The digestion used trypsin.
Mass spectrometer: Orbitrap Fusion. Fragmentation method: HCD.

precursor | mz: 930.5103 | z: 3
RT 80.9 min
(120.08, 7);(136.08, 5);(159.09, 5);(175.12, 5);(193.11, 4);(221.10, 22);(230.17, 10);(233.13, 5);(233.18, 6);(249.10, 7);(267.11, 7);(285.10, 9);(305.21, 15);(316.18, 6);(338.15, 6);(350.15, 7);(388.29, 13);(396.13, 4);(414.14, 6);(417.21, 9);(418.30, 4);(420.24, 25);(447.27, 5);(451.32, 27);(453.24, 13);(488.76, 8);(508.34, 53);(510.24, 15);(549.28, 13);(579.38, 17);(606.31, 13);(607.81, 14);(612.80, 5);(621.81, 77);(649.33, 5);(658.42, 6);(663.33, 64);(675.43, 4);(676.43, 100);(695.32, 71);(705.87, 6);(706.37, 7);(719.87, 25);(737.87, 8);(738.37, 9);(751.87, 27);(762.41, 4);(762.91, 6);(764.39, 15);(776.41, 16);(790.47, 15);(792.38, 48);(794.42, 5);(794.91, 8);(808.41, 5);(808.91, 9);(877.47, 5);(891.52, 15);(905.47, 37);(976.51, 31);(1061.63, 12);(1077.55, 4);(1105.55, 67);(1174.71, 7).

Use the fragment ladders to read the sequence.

A precursor at m/z 930.5103 with charge 3+ means a neutral mass of 2788.509 Da.

y series, C-terminal end first, starting from the mass of water plus a proton (19.018):
y1 451.32: +432.30 = K(+304.21)
y2 508.34: +57.02 = G
y3 579.38: +71.04 = A
y4 676.43: +97.05 = P
y5 790.47: +114.04 = N
y6 891.52: +101.05 = T
y8 1061.63: +170.11 = a gap that may be A + V, or G + L/I (this step gives no order)
y9 1174.71: +113.08 = L/I
What remains between the final y ion and the whole peptide (MH+)? 1614.81 = an open gap

b-ion ladder, read starting at the N-terminus, from a single proton (1.007):
b1 420.24: +419.23 = D with the terminal +304.21
b2 549.28: +129.04 = E
b3 606.31: +57.03 = G
b4 792.38: +186.07 = W
b5 905.47: +113.09 = L/I
b6 976.51: +71.04 = A
b7 1105.55: +129.04 = E

Across the two ladders, b 1105.55 to the complement of y 1174.71: 510.26 = an open gap

From these steps alone: (+304.21)-DEGWLAE{510.26}L{170.11}TNPAGK(+304.21). I and L are not distinguished.

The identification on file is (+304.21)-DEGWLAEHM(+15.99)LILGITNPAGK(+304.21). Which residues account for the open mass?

HM(+15.99)LI weighs 510.262, for the gap of 510.26.
GI weighs 170.106, for the gap of 170.11.
Total: 2788.508 Da calculated, 2788.509 Da from the precursor.

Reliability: 0.99
Peaks accounted for: 159.09 (W immonium), 249.10 (int. EH-H2O), 267.11 (int. EH), 285.10 (int. HM(+15.99)), 305.21 (whole tag), 338.15 (int. AEH), 396.13 (int. EHM(+15.99)-H2O), 414.14 (int. EHM(+15.99)), 420.24 (b1), 451.32 (y1), 508.34 (y2), 549.28 (b2), 579.38 (y3), 606.31 (b3), 612.80 (b8-H2O²⁺), 621.81 (b8²⁺), 658.42 (y4-H2O), 676.43 (y4), 695.32 (b9²⁺), 751.87 (b10²⁺), 764.39 (a4), 790.47 (y5), 792.38 (b4), 808.41 (b11²⁺), 808.91 (b11²⁺+i), 877.47 (a5), 891.52 (y6), 905.47 (b5), 976.51 (b6), 1061.63 (y8), 1077.55 (a7), 1105.55 (b7), 1174.71 (y9)